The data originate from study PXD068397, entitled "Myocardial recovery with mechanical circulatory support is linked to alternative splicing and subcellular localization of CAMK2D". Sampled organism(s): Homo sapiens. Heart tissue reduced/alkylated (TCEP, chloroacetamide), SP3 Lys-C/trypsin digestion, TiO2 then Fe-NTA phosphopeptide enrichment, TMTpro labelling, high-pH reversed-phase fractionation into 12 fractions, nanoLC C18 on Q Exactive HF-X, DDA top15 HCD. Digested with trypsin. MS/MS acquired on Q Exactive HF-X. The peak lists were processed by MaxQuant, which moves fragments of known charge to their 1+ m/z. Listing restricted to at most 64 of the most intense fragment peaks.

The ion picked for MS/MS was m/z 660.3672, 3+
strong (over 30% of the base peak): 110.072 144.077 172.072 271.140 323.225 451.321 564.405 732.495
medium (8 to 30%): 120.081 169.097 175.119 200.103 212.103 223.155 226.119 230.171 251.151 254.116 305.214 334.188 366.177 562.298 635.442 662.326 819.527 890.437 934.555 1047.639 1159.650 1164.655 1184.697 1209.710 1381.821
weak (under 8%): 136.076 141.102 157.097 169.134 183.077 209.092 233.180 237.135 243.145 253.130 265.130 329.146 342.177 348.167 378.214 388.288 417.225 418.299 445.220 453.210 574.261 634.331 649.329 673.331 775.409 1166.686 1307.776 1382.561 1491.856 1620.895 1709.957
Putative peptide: NGVAQEPVHLDSPAIK[TMTpro], 0.99
Mods: a TMTpro tag on K16; Error: -0.5 ppm; Explained intensity: 72%; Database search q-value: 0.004; From protein: Alpha-1B-glycoprotein (A1BG, P04217); Observed mass: 1978.080 Da; Stretches of unproven order: N1-G2, Q5-V8
Peak assignments: 451.32 [y1], 564.41 [y2], 635.44 [y3], 732.50 [y4], 819.53 [y5], 934.56 [y6], 1047.64 [y7], 1184.70 [y8], 172.07 [b2], 271.14 [b3], 342.18 [b4], 1166.69 [y8-H2O], 1491.86 [y11-H2O], 1620.90 [y12-NH3], 253.13 [b3-H2O], 254.12 [b3-NH3], 453.21 [b5-NH3], 144.08 [a2], 243.15 [a3], 141.10 [internal-PA-CO], 157.10 [internal-GV], 169.10 [internal-PA], 200.10 [internal-AQ], 223.16 [internal-HL-CO], 237.14 [internal-VH], 251.15 [internal-HL], 329.15 [internal-AQE], 334.19 [internal-PVH], 366.18 [internal-HLD], 562.30 [internal-PVHLD], 649.33 [internal-PVHLDS], 110.07 [immonium H], 305.21 [intact tag]